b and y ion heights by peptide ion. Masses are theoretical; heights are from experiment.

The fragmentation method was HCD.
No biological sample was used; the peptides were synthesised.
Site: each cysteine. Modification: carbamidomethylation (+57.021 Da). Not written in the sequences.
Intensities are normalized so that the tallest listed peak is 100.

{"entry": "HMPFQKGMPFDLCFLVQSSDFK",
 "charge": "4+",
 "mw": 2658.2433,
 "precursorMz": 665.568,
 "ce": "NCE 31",
 "mz": [147.113, 269.107, 294.181, 356.169, 405.703, 409.208, 439.535, 462.245, 477.230, 479.225, 496.240, 513.228, 527.752, 535.779, 583.272, 601.286, 641.286, 650.314, 658.799, 711.331, 715.341, 716.348, 769.381, 795.357, 803.385, 810.399, 826.403, 868.891, 923.483, 925.433, 957.443, 1070.552, 1230.582],
 "intensity": [14, 69, 36, 3, 8, 10, 4, 2, 5, 13, 18, 7, 2, 3, 56, 14, 14, 6, 61, 72, 33, 14, 5, 43, 5, 100, 3, 34, 35, 16, 8, 25, 7],
 "ann": ["y1", "b2", "y2", "y6++", "y7++", "y3", "b11+++", "y8++", "b12+++", "b8++", "y4", "b4", "b9++", "y9++", "y5", "b10++", "b5", "b16+++", "b11++", "y6", "b12++", "y18+++", "b6", "b13++", "y13++", "y7", "b7", "b14++", "y8", "b15++", "b8", "y9", "y10"]}

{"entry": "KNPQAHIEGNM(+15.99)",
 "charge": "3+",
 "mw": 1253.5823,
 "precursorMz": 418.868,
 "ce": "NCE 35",
 "mz": [166.053, 243.145, 338.680, 395.222, 459.743, 468.257, 488.254, 539.294, 545.275, 676.353, 789.437],
 "intensity": [100, 35, 93, 28, 58, 14, 74, 22, 23, 73, 8],
 "ann": ["y1", "b2", "b6++", "b7++", "b8++", "b4", "b9++", "b5", "b10++", "b6", "b7"]}

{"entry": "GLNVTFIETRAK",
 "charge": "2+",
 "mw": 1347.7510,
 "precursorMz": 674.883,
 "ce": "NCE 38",
 "mz": [147.113, 171.113, 218.150, 285.156, 374.251, 384.224, 432.751, 475.299, 483.274, 485.272, 532.809, 601.830, 604.341, 632.340, 717.425, 864.494, 965.541, 975.515, 1064.610, 1178.653, 1202.653],
 "intensity": [20, 37, 4, 61, 5, 8, 2, 36, 5, 4, 2, 6, 28, 2, 41, 59, 100, 2, 16, 7, 13],
 "ann": ["y1", "b2", "y2", "b3", "y3", "b4", "y7++", "y4", "y8++", "b5", "y9++", "b11++", "y5", "b6", "y6", "y7", "y8", "b9", "y9", "y10", "b11"]}

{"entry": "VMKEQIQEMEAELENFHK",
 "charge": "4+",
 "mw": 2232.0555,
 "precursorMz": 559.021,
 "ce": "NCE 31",
 "mz": [147.113, 231.116, 273.145, 284.172, 308.660, 337.666, 359.211, 365.202, 394.208, 429.231, 431.240, 458.730, 488.254, 493.752, 494.248, 502.229, 545.283, 558.770, 559.273, 616.312, 623.794, 624.290, 659.312, 668.323, 674.326, 688.811, 712.003, 729.396, 752.840, 787.410, 809.383, 916.452, 937.933, 986.498, 987.489, 1116.532, 1117.538, 1247.573, 1376.615],
 "intensity": [30, 24, 3, 48, 7, 2, 3, 8, 24, 6, 23, 9, 9, 11, 32, 3, 54, 24, 22, 58, 3, 32, 10, 16, 97, 18, 17, 23, 7, 100, 3, 57, 3, 11, 71, 36, 22, 10, 2],
 "ann": ["y1", "b2", "y4++", "y2", "b5++", "y5++", "b3", "b6++", "y6++", "b7++", "y3", "y7++", "b4", "b8++", "y8++", "y12+++", "y4", "y9++", "b9++", "b5", "b10++", "y10++", "b11++", "y16+++", "y5", "y11++", "y17+++", "b6", "y12++", "y6", "y13++", "y7", "y15++", "b8", "y8", "y9", "b9", "y10", "y11"]}

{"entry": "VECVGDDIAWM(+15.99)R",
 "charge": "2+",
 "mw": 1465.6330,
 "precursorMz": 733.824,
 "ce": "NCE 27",
 "mz": [175.119, 229.118, 322.154, 389.149, 488.217, 508.234, 539.753, 545.239, 579.271, 619.768, 660.266, 684.290, 692.355, 775.293, 807.382, 888.377, 922.409, 959.414, 979.430, 1078.499, 1238.529, 1367.572],
 "intensity": [7, 28, 10, 51, 5, 17, 2, 2, 29, 21, 3, 2, 15, 2, 15, 2, 14, 1, 100, 33, 21, 2],
 "ann": ["y1", "b2", "y2", "b3", "b4", "y3", "y9++", "b5", "y4", "y10++", "b6", "y11++", "y5", "b7", "y6", "b8", "y7", "b9", "y8", "y9", "y10", "y11"]}

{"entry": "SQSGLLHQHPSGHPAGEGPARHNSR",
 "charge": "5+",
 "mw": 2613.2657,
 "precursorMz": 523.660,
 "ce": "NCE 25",
 "mz": [216.098, 303.130, 416.878, 447.736, 513.253, 540.768, 542.933, 576.287, 588.619, 624.813, 625.635, 631.305, 676.992, 683.834],
 "intensity": [100, 12, 97, 12, 47, 27, 46, 19, 9, 43, 14, 13, 18, 24],
 "ann": ["b2", "b3", "y12+++", "y8++", "y4", "y10++", "y16+++", "y11++", "y17+++", "y12++", "b19+++", "y18+++", "y19+++", "b13++"]}